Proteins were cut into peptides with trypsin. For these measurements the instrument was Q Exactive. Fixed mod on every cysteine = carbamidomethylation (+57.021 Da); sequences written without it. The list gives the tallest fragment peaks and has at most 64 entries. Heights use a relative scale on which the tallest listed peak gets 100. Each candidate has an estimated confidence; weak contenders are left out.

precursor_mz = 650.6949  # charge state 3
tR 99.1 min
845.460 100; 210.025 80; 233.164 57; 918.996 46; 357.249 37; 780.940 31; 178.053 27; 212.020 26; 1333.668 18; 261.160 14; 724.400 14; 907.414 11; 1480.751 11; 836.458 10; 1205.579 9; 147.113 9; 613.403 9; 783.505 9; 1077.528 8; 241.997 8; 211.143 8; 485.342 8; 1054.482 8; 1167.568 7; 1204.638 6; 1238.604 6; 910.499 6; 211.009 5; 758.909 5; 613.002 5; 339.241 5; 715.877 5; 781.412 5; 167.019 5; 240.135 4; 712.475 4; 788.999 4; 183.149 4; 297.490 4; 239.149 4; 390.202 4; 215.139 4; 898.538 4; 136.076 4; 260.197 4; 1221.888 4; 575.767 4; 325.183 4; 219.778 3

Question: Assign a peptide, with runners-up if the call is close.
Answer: LFEITREYDAVQKPLK (confidence 99%)

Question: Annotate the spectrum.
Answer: 136.076: immonium Y; 147.113: y1+; 183.149: internal-PL-CO; 211.143: internal-PL; 215.139: internal-IT; 233.164: a2+; 260.197: y2+; 261.160: b2+; 339.241: y3-H2O+; 357.249: y3+; 390.202: b3+; 485.342: y4+; 613.002: y15+++; 613.403: y5+; 712.475: y6+; 724.400: y12++; 780.940: y13++; 783.505: y7+; 836.458: y14-H2O++; 845.460: y14++; 898.538: y8+; 918.996: y15++; 1167.568: b9+; 1238.604: b10+